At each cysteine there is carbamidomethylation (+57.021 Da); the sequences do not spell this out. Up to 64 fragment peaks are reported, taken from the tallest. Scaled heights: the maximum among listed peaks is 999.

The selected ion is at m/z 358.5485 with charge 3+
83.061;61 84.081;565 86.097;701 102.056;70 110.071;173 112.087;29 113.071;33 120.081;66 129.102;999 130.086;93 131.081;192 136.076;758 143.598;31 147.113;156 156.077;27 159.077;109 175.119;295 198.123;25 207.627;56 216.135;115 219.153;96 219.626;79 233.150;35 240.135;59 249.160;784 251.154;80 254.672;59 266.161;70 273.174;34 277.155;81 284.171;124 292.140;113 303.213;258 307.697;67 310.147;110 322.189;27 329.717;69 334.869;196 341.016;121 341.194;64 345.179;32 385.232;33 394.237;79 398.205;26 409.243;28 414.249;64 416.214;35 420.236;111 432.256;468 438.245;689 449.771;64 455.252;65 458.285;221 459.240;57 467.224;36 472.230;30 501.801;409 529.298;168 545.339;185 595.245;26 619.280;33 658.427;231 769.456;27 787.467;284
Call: ASKELIEKR - high
Precursor mass error: -0.4 ppm; Cleavages seen: 8 of 8; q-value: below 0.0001; Organism: Nasonia vitripennis
Annotated peaks:
175.12	y1 +R
303.21	y2 +K
432.26	y3 +E
545.34	y4 +I
273.17	y4^2
658.43	y5 +L
329.72	y5^2
787.47	y6 +E
394.24	y6^2
458.29	y7^2 +K
501.80	y8^2 +S
334.87	y8^3
159.08	b2 +AS
416.21	b4 +KE
529.30	b5 +L
143.60	y2-NH3^2
414.25	y3-H2O
207.63	y3-H2O^2
769.46	y6-H2O
385.23	y6-H2O^2
449.77	y7-NH3^2
398.21	b4-H2O
131.08	a2
345.18	internal SKE
84.08	Imm-K-NH3
86.10	Imm-L/I
102.06	Imm-E
112.09	Imm-R-NH3

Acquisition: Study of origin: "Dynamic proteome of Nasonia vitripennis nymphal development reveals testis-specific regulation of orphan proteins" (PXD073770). The sample is from Nasonia vitripennis. The digest was prepared with trypsin. Instrument for these spectra: Q Exactive HF.